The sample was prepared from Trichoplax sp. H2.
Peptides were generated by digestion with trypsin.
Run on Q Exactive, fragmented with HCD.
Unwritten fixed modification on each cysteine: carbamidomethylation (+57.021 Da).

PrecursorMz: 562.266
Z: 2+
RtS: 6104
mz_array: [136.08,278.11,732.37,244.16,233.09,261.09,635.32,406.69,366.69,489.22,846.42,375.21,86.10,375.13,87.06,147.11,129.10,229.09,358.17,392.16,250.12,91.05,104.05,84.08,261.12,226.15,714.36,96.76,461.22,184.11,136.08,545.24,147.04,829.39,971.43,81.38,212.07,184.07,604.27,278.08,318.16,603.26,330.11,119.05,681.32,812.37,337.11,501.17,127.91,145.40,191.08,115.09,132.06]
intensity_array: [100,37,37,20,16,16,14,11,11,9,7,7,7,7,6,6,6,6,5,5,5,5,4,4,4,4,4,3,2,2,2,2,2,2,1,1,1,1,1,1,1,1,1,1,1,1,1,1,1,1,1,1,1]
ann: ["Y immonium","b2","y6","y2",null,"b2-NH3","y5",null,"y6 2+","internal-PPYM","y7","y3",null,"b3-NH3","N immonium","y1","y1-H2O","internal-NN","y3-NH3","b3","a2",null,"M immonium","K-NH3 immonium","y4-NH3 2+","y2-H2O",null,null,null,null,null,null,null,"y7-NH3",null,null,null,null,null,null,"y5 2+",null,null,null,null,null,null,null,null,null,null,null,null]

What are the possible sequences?
#1 YNNPPYMPK (99%)

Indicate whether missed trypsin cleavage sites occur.
There are none.

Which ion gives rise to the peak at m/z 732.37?
The ion observed at m/z 732.37 is y6. It represents the last 6 residues (PPYMPK), charge 1+.

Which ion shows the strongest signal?
The ion at m/z 136.08 is Y immonium, corresponding to the immonium ion of tyrosine.

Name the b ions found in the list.
b2 and b3.